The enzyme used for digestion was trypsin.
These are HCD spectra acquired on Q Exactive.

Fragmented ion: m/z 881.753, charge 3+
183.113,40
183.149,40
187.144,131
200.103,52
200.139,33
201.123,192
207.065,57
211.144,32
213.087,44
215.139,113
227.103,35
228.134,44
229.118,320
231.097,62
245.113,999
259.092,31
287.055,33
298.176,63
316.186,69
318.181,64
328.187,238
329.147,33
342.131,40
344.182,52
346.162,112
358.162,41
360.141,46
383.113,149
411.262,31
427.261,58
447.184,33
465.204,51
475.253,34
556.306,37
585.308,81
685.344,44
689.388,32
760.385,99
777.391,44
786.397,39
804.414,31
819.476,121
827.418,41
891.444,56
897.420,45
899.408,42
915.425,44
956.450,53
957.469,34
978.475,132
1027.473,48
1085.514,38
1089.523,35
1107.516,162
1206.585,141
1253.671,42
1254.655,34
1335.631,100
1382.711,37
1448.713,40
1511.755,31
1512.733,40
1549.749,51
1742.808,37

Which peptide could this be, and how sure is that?
DLVVEETEKPIEETEEAQVETPE [0.99]

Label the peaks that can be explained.
y2+ 245.113
y3+ 346.162
b2+ 229.118
b3+ 328.187
b4+ 427.261
b5+ 556.306
b6+ 685.344
b7+ 786.397
b8+ 915.425
b11+ 1253.671
b12+ 1382.711
b13+ 1511.755
y2-H2O+ 227.103
b8-H2O+ 897.420
a2+ 201.123
int PI-CO 183.149
int AQ 200.103
int QV-CO 200.139
int PI 211.144
int ET-H2O 213.087
int QV 228.134
int ET 231.097
int EE 259.092
int EAQ 329.147
int EET-H2O 342.131
int VEE 358.162
int EET 360.141

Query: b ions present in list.
b2, b3, b4, b5, b6, b7, b8, b11, b12 and b13.

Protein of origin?
Cytosolic calcium-binding protein 1 (CCaP1, Q9SXE9, Arabidopsis thaliana), residues 54 to 76 (other genes whose proteins hold it: 3).